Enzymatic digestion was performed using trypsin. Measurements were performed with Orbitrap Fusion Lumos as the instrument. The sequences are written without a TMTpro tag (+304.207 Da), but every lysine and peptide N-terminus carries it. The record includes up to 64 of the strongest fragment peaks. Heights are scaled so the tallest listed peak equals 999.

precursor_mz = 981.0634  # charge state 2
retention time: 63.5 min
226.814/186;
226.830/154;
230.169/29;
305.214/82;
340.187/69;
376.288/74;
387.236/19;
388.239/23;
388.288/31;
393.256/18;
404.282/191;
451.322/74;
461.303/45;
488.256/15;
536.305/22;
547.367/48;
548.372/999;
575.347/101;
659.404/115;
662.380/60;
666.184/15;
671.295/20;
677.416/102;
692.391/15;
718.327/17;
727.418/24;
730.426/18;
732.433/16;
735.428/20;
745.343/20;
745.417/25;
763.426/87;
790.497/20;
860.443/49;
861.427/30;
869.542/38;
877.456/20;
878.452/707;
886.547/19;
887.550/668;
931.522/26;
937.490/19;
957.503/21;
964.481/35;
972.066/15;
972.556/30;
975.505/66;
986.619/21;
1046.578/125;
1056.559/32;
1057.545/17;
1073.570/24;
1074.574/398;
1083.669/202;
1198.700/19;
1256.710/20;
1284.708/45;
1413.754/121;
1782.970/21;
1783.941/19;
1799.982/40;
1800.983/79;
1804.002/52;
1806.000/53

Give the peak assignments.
{"451.322": "y1+", "548.372": "y2+", "677.416": "y3+", "790.497": "y4+", "887.550": "y5+", "986.619": "y6+", "1083.669": "y7+", "1198.700": "y8+", "404.282": "b1+", "461.303": "b2+", "575.347": "b3+", "662.380": "b4+", "763.426": "b5+", "878.452": "b6+", "975.505": "b7+", "1074.574": "b8+", "1284.708": "b10+", "1413.754": "b11+", "659.404": "y3-H2O+", "869.542": "y5-H2O+", "745.417": "b5-H2O+", "860.443": "b6-H2O+", "861.427": "b6-NH3+", "957.503": "b7-H2O+", "1056.559": "b8-H2O+", "1057.545": "b8-NH3+", "376.288": "a1+", "735.428": "a5+", "1046.578": "a8+", "1256.710": "a10+", "972.556": "parent-NH3++", "340.187": "int PLE", "536.305": "int PVPLE", "305.214": "cleaved tag"}

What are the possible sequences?
* VGNSTDPVPLEPK (prob. 99%)

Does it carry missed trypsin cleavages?
There are none.

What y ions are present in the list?
y1, y2, y3, y4, y5, y6, y7 and y8.